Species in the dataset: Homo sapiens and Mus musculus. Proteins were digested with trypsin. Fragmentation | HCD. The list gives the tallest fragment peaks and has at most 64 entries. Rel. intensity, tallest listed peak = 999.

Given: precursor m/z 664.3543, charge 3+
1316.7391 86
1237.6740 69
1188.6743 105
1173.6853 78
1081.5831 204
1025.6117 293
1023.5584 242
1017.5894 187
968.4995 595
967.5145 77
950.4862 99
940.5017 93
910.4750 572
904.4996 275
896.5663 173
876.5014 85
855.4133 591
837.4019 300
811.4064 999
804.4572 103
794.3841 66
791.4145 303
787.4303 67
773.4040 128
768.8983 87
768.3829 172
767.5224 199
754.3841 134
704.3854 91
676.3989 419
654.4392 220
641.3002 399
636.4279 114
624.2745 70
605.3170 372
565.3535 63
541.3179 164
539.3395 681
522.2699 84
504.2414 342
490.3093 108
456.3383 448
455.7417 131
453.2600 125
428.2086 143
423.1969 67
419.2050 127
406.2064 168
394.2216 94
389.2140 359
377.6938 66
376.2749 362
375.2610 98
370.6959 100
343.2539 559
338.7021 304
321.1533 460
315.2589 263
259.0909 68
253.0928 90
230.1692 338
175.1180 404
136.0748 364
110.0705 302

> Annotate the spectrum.
y1 at 175.1180, y3 at 389.2140, y4 at 504.2414, y5 at 641.3002, y5++ at 321.1533, y6 at 754.3841, y6++ at 377.6938, y7 at 811.4064, y7++ at 406.2064, y8 at 910.4750, y8++ at 455.7417, y9 at 1023.5584, b1 at 343.2539, b3 at 605.3170, b4 at 768.3829, b5 at 855.4133, b6 at 968.4995, b7 at 1081.5831, b9 at 1237.6740, y5-NH3 at 624.2745, y7-NH3 at 794.3841, b3-CH4SO at 541.3179, b4-CH4SO at 704.3854, b5-CH4SO at 791.4145, b5-H2O at 837.4019, b6-CH4SO at 904.4996, b6-H2O at 950.4862, a1 at 315.2589, a6 at 940.5017, int(HD) at 253.0928, int(GIHD) at 423.1969, immonium H at 110.0705, immonium Y at 136.0748, cleaved tag at 230.1692

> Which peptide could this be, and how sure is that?
(+229.16)-IM(+15.99)DYSLLVGIHDVDR - 0.99
Likely also present: (+229.16)-IIPTLEEYQHYK(+229.16) [z=3] - y1 at 376.2749, b2 at 456.3383, y2 at 539.3395, b4 at 654.4392, y3 at 676.3989, b5 at 767.5224, y4 at 804.4572, b6 at 896.5663, y5 at 967.5145, b7 at 1025.6117, b8 at 1188.6743, b9 at 1316.7391